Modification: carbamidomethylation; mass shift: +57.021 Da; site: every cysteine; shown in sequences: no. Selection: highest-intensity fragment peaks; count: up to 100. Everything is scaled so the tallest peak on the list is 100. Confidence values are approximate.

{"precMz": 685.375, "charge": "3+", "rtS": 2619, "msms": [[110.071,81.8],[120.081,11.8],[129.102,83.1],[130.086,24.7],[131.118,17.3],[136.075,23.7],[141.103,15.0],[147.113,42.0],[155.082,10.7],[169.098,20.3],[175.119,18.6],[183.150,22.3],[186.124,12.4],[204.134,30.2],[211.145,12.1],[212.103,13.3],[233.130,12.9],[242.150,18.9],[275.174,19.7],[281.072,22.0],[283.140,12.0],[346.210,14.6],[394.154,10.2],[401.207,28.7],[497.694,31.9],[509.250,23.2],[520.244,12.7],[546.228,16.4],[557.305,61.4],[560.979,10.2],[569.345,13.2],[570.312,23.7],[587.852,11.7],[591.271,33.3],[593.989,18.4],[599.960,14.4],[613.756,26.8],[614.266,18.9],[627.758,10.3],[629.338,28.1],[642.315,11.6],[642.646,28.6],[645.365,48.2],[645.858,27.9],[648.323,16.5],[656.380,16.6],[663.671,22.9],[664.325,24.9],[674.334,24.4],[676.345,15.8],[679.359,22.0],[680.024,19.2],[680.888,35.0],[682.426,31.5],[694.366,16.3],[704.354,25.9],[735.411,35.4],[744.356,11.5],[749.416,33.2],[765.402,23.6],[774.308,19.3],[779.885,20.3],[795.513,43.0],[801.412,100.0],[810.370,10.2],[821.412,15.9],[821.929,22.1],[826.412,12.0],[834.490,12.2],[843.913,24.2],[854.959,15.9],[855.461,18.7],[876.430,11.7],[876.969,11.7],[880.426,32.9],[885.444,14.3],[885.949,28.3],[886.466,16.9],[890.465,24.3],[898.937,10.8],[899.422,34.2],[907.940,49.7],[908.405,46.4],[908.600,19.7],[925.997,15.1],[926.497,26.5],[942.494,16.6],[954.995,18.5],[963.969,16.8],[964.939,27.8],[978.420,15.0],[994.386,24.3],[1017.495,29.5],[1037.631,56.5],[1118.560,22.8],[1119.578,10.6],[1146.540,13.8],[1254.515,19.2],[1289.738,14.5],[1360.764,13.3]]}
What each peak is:
y(1)-H2O 129.102
imm H 110.071
y(6) 557.305
b(9) 1037.631
b(11) 2+ 645.365
b(7) 795.513
y(1) 147.113
b(12) 2+ 680.888
b(13) 2+ 749.416
y(9) 880.426
b(6) 682.426
y(2) 204.134
y(10) 1017.495
b(17) 2+ isotope 926.497
y(1)-NH3 130.086
b(16) 2+ 890.465
y(8) 765.402
y(10) 2+ 509.250
prec-H2O 3+ 679.359
y(3) 275.174
b(8) 908.600
b(15) 2+ isotope 855.461
y(7) 694.366
b(15) 2+ 854.959
b(17) 2+ 925.997
y(4) 346.210
b(11) 1289.738
y(11) 1146.540
b(12) 1360.764
b(5) 569.345
y(2)-H2O 186.124
int(PNA) 283.140
b(2)-NH3 2+ 120.081
b(10) 2+ 587.852
Assignment: VRLAELLLEHDAHPNAAGK
Estimated confidence: confident, 99%
Close rivals: none close
Modified residues: none; Theoretical neutral mass: 2053.1069 Da; Share of listed intensity explained: 41%; Organism: Mus musculus; Neutral mass: 2053.103 Da; Order not fixed by the main ion series: V1-E5, P14-N15

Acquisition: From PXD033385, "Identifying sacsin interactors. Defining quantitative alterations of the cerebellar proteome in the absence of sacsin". Organisms in this study: Homo sapiens and Mus musculus. Conditions of this sample: strain: C57BL/6; material: cerebellum; genotype: Sacs knockout; extract: whole tissue lysate (8 M urea); method: Orbitrap Exploris 480. Protein digestion was performed with trypsin. The fragmentation method was HCD.